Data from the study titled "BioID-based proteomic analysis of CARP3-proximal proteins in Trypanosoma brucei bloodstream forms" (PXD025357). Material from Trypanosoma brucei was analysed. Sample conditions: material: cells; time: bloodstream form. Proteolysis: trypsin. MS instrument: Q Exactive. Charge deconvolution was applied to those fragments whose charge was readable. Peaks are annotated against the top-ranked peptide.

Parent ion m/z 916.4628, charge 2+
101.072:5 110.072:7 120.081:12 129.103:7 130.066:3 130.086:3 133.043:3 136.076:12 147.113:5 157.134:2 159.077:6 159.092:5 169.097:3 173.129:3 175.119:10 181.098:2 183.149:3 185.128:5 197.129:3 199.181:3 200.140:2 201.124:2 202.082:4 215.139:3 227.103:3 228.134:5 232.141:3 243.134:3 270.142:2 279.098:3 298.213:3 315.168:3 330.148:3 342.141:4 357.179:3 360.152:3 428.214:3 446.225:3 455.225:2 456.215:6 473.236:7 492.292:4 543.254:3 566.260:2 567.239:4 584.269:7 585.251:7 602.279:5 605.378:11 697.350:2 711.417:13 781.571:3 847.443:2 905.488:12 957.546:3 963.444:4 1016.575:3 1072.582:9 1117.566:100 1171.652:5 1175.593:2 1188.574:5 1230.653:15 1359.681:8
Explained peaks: 120.08 -> imm(F), 159.08 -> b2, 175.12 -> y1, 200.14 -> int. NL-28, 202.08 -> int. SN, 215.14 -> int. LE-28, 228.13 -> int. NL, 232.14 -> y2, 243.13 -> int. LE, 315.17 -> int. SNL, 342.14 -> b4-18, 357.18 -> int. NLE, 360.15 -> b4, 455.23 -> b5-18, 473.24 -> b5, 492.29 -> y4, 584.27 -> b6-18, 585.25 -> b6-17, 602.28 -> b6, 605.38 -> y5, 697.35 -> b7-18, 905.49 -> y8, 1117.57 -> y10, 1230.65 -> y11, 1359.68 -> y12
Top hit: SASNLEIPDNADIFLGR
Confidence: 99%
Molecular formula: C79H126N22O28
Monoisotopic mass: 1830.9112 Da
Mass error: -0.1 ppm
Intensity explained: 60%
Protein: Protein kinase, putative (Tb11.01.5650, Q382D0)
Residues: 486-502
Species: Trypanosoma brucei
Observed mass: 1830.911 Da
Order taken from the database: S1-A2, S3-N4, P8-D9, N10-D12, F14-L15